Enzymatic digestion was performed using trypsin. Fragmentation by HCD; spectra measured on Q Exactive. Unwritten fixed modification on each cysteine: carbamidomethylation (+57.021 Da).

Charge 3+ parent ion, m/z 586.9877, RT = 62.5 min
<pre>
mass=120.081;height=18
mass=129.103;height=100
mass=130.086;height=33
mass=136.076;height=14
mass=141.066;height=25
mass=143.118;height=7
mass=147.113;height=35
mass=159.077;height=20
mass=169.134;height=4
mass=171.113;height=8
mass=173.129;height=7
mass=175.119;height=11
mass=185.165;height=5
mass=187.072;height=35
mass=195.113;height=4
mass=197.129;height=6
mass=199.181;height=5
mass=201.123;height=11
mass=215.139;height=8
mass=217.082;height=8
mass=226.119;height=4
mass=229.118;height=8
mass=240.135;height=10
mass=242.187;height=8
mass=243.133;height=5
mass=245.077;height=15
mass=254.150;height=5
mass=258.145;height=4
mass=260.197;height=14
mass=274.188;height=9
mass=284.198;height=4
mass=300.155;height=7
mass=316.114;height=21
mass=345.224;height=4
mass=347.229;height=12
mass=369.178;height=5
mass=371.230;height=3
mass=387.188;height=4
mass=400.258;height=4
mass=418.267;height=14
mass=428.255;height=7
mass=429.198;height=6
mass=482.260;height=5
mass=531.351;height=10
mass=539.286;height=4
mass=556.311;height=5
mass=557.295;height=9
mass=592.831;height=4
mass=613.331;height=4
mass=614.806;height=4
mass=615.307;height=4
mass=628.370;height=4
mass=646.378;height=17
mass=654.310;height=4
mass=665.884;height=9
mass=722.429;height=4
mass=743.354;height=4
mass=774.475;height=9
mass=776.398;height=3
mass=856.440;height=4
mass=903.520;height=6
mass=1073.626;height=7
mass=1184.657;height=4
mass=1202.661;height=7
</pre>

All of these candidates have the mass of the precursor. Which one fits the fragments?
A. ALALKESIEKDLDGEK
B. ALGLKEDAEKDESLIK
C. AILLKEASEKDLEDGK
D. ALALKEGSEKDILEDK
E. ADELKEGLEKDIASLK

It's E: ADELKEGLEKDIASLK. Looking at matched b and y ions, we get 1 for A, 2 for B, 1 for C, 1 for D and 19 for E.

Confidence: confident
Ions assigned: y1 = 147.113; y2 = 260.197; y3 = 347.229; y4 = 418.267; y5 = 531.351; y6 = 646.378; y7 = 774.475; y8 = 903.520; y10 = 1073.626; y11 = 1202.661; y12 2+ = 665.884; y13 2+ = 722.429; b2 = 187.072; b3 = 316.114; b4 = 429.198; b5 = 557.295; b7 = 743.354; b8 = 856.440; b11 2+ = 614.806; y1-H2O = 129.103; y1-NH3 = 130.086; y2-H2O = 242.187; y4-H2O = 400.258; y4-NH3 2+ = 201.123; y6-H2O = 628.370; y11-H2O = 1184.657; y11-H2O 2+ = 592.831; b5-H2O = 539.286; a2 = 159.077; internal GL-CO = 143.118; internal GL = 171.113; internal EL-CO = 215.139; internal DE-CO = 217.082; internal DI = 229.118; internal KE-H2O = 240.135; internal EL = 243.133; internal DE = 245.077; internal KE = 258.145; internal EGL = 300.155; internal ELK = 371.230; internal DIAS = 387.188; b11 2+ 13C = 615.307